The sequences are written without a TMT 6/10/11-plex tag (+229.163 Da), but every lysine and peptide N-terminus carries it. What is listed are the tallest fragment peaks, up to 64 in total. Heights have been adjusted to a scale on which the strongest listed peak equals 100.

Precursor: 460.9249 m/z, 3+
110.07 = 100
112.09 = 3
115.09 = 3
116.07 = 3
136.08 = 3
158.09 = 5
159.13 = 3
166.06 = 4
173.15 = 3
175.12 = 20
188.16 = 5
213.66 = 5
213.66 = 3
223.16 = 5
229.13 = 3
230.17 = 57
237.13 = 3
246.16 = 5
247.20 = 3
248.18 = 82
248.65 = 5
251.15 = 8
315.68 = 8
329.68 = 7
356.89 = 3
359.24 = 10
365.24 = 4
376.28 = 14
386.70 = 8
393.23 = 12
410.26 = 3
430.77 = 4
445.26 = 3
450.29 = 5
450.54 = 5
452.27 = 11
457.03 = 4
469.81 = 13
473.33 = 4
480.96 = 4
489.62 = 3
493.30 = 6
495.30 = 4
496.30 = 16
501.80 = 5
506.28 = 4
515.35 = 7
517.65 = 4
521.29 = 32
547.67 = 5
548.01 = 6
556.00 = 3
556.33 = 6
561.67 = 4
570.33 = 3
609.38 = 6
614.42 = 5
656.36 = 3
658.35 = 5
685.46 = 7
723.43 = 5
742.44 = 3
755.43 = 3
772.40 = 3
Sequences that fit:
* YQHNIHLAR - confident, 99%
Modifications: only the fixed ones
Calculated mass: 1379.7625 Da
Mass error: -7.0 ppm
Share of listed intensity explained: 55%
Bonds covered: 8 of 8
Residues whose order the peaks leave open: none
Fragment matches:
mz,ion
175.12,y1
246.16,y2
359.24,y3
496.30,y4
248.65,y4++
609.38,y5
723.43,y6
393.23,b1
521.29,b2
658.35,b3
329.68,b3++
772.40,b4
386.70,b4++
158.09,y1-NH3
229.13,y2-NH3
365.24,a1
493.30,a2
223.16,int(IH-CO)
251.15,int(IH)
110.07,imm. H
112.09,imm. R-NH3
136.08,imm. Y
230.17,tag ion

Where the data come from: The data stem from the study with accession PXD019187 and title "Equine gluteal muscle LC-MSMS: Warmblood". The analysed material came from Equus caballus. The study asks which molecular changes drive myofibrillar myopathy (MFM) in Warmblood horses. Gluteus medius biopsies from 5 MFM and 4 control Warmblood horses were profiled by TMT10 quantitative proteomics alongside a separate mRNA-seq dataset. Conditions of this sample: strain: Warmblood; material: gluteus medius muscle; mixed groups: myofibrillar myopathy and control horses in one TMT10 set; extract: RIPA buffer protein extract, tryptic peptides. The peptides result from digestion with trypsin. Analysis was carried out on Q Exactive HF.